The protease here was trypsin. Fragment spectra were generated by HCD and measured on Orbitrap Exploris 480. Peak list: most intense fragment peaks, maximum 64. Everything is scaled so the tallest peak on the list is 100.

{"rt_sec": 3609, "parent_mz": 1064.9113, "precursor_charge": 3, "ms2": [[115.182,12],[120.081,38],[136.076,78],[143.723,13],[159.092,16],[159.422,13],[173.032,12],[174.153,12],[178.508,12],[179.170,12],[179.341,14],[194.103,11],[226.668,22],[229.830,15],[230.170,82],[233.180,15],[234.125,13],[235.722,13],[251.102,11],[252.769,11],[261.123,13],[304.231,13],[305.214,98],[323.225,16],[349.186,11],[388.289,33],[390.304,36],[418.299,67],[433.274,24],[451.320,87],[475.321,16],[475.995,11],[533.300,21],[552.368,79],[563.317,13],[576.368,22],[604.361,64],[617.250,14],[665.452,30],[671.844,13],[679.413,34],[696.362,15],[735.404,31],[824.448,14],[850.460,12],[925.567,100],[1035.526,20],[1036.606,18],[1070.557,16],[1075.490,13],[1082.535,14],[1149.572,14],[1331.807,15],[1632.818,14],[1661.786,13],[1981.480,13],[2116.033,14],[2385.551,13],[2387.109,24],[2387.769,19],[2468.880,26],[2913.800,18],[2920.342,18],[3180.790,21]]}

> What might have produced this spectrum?
(tmtpro)-LGEMWNNLNDSEK(tmtpro)QPYITK(tmtpro)
Reliability: near certain, 99%

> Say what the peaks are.
136.076 Y immonium
159.092 W immonium
261.123 int PY
305.214 whole tag
390.304 a1+
418.299 b1+
451.320 y1+
475.321 b2+
552.368 y2+
576.368 a3+
604.361 b3+
665.452 y3+
735.404 b4+
925.567 y5+
1035.526 b6+
1036.606 y6-NH3+
1070.557 b13++
1149.572 b7+

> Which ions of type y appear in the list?
y1, y2, y3 and y5.